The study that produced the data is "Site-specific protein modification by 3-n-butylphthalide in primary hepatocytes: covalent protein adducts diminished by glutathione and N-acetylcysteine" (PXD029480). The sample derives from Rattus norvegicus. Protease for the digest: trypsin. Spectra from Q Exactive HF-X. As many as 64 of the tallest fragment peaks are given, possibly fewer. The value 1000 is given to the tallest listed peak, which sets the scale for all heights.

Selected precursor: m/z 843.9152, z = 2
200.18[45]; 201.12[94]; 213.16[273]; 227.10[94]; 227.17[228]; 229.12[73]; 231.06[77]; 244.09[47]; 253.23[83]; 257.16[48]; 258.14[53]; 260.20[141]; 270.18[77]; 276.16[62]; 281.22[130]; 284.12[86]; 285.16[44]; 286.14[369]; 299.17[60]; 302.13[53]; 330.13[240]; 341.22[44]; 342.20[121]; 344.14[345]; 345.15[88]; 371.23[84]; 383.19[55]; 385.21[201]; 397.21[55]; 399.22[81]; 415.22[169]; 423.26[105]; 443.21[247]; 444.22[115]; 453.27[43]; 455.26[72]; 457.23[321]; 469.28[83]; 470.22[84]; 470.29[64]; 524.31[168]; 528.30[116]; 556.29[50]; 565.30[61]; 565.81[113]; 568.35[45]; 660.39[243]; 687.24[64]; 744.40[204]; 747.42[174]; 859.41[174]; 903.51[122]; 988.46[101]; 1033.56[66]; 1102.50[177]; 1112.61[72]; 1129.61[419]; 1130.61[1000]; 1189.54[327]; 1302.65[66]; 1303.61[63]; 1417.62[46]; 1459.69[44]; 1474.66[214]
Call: VLGDLSNEDGYTYLK
Probability correct: 99%
PTMs: none | Molecular formula: C75H115N17O27 | Monoisotopic mass: 1685.8148 Da | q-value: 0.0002 | Source protein: Methylcrotonoyl-CoA carboxylase subunit alpha, mitochondrial (Mccc1, Q5I0C3) | Protein positions: 581-595
Peak assignments: 260.20 [y2] | 423.26 [y3] | 524.31 [y4] | 744.40 [y6] | 859.41 [y7] | 988.46 [y8] | 1102.50 [y9] | 1189.54 [y10] | 1417.62 [y12] | 1474.66 [y13] | 213.16 [b2] | 270.18 [b3] | 385.21 [b4] | 286.14 [int(LGD)]